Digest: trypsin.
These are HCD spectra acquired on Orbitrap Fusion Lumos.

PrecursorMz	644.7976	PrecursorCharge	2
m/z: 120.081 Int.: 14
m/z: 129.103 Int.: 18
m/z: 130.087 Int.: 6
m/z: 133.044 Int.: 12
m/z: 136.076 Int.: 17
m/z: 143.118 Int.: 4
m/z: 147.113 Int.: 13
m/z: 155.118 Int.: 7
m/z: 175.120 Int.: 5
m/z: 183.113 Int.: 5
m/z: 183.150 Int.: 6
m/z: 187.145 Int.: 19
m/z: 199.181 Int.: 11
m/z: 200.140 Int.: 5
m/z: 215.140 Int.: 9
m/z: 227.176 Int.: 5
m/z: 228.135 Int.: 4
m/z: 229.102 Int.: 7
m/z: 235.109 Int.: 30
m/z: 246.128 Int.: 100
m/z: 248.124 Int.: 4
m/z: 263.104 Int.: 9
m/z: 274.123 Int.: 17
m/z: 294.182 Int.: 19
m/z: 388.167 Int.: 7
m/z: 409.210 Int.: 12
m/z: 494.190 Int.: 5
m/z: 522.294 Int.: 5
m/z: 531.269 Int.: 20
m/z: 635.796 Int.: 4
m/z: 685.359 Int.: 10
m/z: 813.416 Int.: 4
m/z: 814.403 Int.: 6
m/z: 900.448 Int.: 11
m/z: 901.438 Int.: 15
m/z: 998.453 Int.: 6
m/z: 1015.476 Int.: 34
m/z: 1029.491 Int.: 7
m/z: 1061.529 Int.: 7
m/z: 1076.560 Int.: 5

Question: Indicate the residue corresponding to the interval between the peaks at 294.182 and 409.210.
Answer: It works out to 115.028, which fits aspartate (D) (residue mass 115.027).

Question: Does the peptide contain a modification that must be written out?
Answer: Yes. Reportable: carbamidomethylation on C1.

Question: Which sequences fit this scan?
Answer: C[Carbamidomethyl]INSEYIDFK
ID confidence: 0.99
Could also be: none in contention

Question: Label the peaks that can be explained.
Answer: 147.11 is y1 | 294.18 is y2 | 409.21 is y3 | 522.29 is y4 | 685.36 is y5 | 814.40 is y6 | 901.44 is y7 | 1015.48 is y8 | 274.12 is b2 | 388.17 is b3 | 129.10 is y1-H2O | 130.09 is y1-NH3 | 998.45 is y8-NH3 | 133.04 is a1 | 246.13 is a2 | 635.80 is prec-H2O++ | 200.14 is int. IN-CO | 228.14 is int. IN | 235.11 is int. DF-CO | 263.10 is int. DF | 494.19 is int. NSEY | 120.08 is immonium F | 136.08 is immonium Y

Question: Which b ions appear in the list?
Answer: b2 and b3.